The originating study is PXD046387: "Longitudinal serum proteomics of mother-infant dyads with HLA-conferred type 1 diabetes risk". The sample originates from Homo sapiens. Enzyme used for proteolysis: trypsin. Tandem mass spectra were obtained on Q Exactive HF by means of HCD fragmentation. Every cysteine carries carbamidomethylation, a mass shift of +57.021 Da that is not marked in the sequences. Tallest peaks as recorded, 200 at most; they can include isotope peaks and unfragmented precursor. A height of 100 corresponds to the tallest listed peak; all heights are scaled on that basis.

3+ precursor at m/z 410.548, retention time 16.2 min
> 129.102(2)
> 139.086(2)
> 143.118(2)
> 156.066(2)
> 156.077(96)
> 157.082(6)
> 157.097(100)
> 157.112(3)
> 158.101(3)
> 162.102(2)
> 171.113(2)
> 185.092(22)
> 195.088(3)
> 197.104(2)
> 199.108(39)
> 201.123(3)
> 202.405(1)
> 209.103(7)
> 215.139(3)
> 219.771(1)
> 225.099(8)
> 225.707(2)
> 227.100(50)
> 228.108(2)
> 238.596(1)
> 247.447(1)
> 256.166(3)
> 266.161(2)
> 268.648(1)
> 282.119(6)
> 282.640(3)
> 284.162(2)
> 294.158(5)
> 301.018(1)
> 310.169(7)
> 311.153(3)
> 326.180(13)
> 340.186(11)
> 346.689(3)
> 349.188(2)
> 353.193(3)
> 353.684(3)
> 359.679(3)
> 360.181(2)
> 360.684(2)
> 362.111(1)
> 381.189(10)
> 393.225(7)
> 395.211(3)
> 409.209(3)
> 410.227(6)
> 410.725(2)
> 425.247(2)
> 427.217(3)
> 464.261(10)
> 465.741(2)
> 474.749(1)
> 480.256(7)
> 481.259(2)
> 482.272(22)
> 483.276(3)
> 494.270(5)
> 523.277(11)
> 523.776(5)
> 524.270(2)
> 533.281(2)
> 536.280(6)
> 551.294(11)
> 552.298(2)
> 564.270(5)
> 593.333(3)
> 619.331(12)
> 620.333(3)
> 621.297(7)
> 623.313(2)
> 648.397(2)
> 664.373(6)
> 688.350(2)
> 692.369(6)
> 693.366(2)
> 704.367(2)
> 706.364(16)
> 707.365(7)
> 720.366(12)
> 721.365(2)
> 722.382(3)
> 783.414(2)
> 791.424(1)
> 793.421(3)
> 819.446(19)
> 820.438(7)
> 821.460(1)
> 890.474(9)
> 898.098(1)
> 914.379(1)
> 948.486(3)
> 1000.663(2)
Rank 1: SPPEISHGVVAH
Confidence in the match: 0.99
Not ruled out: none
Modified residues: none
Elemental formula: C54H84N16O17
Intensity explained: 62%
Bonds covered: 9 of 11
Neutral mass: 1228.622 Da
Specificity: one end was not made by the enzyme
Fragment assignments:
143.118: internal VA-CO
156.077: y1
157.082: y1 isotope
157.097: a2
158.101: a2 isotope
171.113: internal VA
185.092: b2
195.088: internal HG
197.104: internal SH-CO
201.123: internal IS
209.103: y2-H2O
225.099: internal SH
256.166: internal GVV
282.119: internal SHG
294.158: internal HGV
310.169: y6^2
326.180: y3
340.186: internal PEI
349.188: y10^3
353.684: y7^2
381.189: internal SHGV
393.225: internal HGVV
425.247: y4
427.217: internal PEIS
465.741: y9-H2O^2
474.749: y9^2
482.272: y5
483.276: y5 isotope
523.277: y10^2
523.776: y10^2 isotope
524.270: b5
619.331: y6
620.333: y6 isotope
621.297: internal PEISHG
688.350: y7-H2O
706.364: y7
707.365: y7 isotope
819.446: y8
948.486: y9